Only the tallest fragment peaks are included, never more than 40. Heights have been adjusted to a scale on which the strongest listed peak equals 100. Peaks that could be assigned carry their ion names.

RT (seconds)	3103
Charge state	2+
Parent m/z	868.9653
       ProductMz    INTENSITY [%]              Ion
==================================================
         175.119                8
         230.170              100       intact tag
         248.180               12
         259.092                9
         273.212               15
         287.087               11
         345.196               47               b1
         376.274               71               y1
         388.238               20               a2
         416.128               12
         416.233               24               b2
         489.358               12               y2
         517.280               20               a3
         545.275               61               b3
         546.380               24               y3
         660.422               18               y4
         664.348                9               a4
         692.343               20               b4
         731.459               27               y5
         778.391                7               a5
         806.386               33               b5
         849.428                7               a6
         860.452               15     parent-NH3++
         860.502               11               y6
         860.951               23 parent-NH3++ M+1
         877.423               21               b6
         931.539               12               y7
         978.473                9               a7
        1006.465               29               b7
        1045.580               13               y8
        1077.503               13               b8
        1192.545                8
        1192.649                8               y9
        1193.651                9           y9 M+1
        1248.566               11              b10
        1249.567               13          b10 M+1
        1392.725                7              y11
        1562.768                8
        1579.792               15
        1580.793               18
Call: [+229.1629]-DAEFNAEANGIK[+229.1629] (confident)
Modified residues: a TMT 6/10/11-plex tag on the N-terminus and a TMT 6/10/11-plex tag on K12 | Theoretical neutral mass: 1735.9147 Da | Mass error: +0.8 ppm | Explained intensity: 86% | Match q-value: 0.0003

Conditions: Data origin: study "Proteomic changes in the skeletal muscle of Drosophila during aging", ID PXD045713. The sample under study is from Drosophila melanogaster. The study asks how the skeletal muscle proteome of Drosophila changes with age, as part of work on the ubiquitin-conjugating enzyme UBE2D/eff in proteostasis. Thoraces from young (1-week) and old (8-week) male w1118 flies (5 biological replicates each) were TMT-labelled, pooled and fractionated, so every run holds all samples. The peptides come from proteins digested with trypsin. Fragmentation: HCD; instrument: Orbitrap Fusion.